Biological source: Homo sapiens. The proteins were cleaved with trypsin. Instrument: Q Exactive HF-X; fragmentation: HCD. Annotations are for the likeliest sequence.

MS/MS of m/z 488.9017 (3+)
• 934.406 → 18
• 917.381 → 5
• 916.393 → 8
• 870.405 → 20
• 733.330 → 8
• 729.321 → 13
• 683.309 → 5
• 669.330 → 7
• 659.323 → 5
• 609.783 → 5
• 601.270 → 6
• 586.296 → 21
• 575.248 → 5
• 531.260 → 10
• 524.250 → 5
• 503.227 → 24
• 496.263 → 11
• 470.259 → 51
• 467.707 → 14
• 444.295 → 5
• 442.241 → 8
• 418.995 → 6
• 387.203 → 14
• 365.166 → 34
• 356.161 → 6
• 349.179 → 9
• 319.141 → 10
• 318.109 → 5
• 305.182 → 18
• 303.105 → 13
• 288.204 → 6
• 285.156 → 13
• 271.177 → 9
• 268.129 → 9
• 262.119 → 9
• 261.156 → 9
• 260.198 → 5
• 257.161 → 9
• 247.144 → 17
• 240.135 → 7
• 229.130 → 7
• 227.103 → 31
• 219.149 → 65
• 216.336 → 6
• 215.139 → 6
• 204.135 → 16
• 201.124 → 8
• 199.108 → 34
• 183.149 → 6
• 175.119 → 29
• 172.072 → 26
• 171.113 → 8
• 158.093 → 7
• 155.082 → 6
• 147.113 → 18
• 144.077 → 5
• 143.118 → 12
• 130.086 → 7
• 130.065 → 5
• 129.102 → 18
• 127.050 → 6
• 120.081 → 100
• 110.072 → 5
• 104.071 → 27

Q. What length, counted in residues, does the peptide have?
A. It has 14 residues.

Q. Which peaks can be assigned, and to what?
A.
- y1, 147.113
- y2, 204.135
- y3, 305.182
- y4, 442.241
- y6, 586.296
- y7, 733.330
- y9, 934.406
- y9^2, 467.707
- y10^2, 524.250
- y12^2, 609.783
- y13^2, 683.309
- b2, 247.144
- y1-H2O, 129.102
- y1-NH3, 130.086
- y7-CH4SO, 669.330
- y9-CH4SO, 870.405
- y9-H2O, 916.393
- y9-NH3, 917.381
- y12-NH3^2, 601.270
- a2, 219.149
- NGL internal, 285.156
- FNG internal, 319.141
- imm(H), 110.072
- imm(F), 120.081

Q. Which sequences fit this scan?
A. VFNGLSNM[Oxidation]GSHTGK - 99%

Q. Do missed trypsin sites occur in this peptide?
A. Missed sites: 0.

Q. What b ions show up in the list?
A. b2.

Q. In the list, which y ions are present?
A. y1, y2, y3, y4, y6, y7, y9, y10, y12 and y13.